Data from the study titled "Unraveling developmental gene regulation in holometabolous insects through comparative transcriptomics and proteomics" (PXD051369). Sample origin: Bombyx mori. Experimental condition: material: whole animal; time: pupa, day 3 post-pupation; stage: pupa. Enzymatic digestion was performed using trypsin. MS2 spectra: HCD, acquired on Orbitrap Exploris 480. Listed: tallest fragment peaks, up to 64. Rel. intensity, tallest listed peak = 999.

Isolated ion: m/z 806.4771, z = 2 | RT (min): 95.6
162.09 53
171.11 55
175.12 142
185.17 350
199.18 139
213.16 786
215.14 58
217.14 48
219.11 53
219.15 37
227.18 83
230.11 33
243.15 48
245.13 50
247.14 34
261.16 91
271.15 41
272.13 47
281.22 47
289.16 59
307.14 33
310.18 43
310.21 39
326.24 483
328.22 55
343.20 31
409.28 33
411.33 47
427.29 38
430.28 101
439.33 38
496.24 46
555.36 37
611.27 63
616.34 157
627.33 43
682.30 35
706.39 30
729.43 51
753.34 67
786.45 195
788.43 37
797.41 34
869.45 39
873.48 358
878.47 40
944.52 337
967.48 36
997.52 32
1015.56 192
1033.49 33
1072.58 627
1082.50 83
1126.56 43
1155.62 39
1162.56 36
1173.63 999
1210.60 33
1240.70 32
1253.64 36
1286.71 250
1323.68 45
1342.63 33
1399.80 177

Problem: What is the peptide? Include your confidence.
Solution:
#1 IVLITGAASGIGEGVVR - confident

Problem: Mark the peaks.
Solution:
  1173.63 y13
  213.16 b2
  1072.58 y12
  326.24 b3
  873.48 y9
  185.17 a2
  944.52 y10
  1286.71 y14
  786.45 y8
  1015.56 y11
  1399.80 y15
  616.34 y6
  175.12 y1
  199.18 LI-28 internal
  430.28 y4
  227.18 LI internal
  215.14 IT internal
  171.11 GI internal
  328.22 LIT internal
  729.43 y7
  411.33 a4
  310.21 LIT-18 internal
  1155.62 y13-18
  427.29 VLIT internal
  439.33 b4
  230.11 TGA internal
  343.20 ITGA internal

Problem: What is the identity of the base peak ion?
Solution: The peak at m/z 1173.63 is the ion y13, which here means the last 13 residues (TGAASGIGEGVVR), charge 1+.

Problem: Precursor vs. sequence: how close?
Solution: The calculated value is m/z 806.4751, and the resulting error is +2.5 ppm.